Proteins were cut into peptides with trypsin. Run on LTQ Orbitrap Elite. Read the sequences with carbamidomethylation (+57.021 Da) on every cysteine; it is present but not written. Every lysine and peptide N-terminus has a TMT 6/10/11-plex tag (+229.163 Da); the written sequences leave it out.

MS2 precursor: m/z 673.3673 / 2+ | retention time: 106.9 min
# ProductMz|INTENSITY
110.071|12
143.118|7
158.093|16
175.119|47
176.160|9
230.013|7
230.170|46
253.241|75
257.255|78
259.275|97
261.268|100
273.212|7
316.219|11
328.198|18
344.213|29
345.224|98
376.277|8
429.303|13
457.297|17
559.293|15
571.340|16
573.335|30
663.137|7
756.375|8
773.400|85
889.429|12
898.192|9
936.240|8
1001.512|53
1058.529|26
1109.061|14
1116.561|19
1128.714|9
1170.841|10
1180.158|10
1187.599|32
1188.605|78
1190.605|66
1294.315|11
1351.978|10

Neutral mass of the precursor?
Multiplying (m/z − 1.00728) by 2 gives a neutral mass of 1344.720 Da.

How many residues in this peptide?
It contains 10 residues.

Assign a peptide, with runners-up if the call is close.
NLNSDLDGLR (confidence 0.99)

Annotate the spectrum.
175.12 [y1] | 345.22 [y3] | 573.34 [y5] | 344.21 [b1] | 457.30 [b2] | 571.34 [b3] | 773.40 [b5] | 1001.51 [b7] | 1058.53 [b8] | 158.09 [y1-17] | 328.20 [y3-17] | 756.38 [b5-17] | 316.22 [a1] | 429.30 [a2] | 230.17 [cleaved tag]

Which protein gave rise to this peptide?
Myosin heavy chain (MHC, Q9U0S7), residues 1099 to 1108; it is shared, with other genes numbering 1.

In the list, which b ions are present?
b1, b2, b3, b5, b7 and b8.

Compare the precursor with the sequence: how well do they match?
The error is 0.0 ppm relative to the theoretical m/z of 673.3673.